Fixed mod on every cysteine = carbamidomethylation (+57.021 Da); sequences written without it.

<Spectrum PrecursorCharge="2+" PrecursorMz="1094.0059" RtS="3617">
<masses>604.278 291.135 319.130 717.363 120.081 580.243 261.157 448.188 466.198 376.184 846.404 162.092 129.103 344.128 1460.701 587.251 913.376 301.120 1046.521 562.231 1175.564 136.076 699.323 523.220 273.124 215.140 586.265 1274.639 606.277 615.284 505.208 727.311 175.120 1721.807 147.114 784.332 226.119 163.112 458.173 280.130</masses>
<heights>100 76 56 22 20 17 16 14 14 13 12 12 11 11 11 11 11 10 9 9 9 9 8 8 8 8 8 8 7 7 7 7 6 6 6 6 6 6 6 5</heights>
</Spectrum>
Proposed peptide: [Delta:H(2)C(2)]-EYFGGFGEVESIELPMDNK
P(correct): 0.85
PTMs: an acetaldehyde adduct on the N-terminus
Theoretical neutral mass: 2185.9878 Da
Explained intensity: 88%
Cleavages seen: 15 of 18
Taxon: Homo sapiens
Precursor neutral mass: 2185.997 Da
Peak labels: y1 (147.114), y2 (261.157), y3 (376.184), y5 (604.278), y6 (717.363), y7 (846.404), y9 (1046.521), y10 (1175.564), y11 (1274.639), y13 (1460.701), y16 (1721.807), b2 (319.130), b3 (466.198), b4 (523.220), b5 (580.243), b6 (727.311), b7 (784.332), b8 (913.376), y1-H2O (129.103), y5-H2O (586.265), y5-NH3 (587.251), b2-H2O (301.120), b3-H2O (448.188), b4-H2O (505.208), b5-H2O (562.231), a2 (291.135), internal PMD (344.128), internal PMDN (458.173), immonium F (120.081), immonium Y (136.076)

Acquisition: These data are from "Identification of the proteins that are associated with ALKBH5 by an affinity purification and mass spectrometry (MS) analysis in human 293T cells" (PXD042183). Biological source: Homo sapiens. The sample: strain: HEK293T; material: nuclear extract; genotype: overexpression of HA-tagged ALKBH5; treatment: anti-HA affinity purification (bait HA-ALKBH5); medium: DMEM with 10% fetal bovine serum; extract: anti-HA immunoprecipitate, in-gel. Proteolytic enzyme: trypsin. Which instrument and fragmentation? Q Exactive and HCD.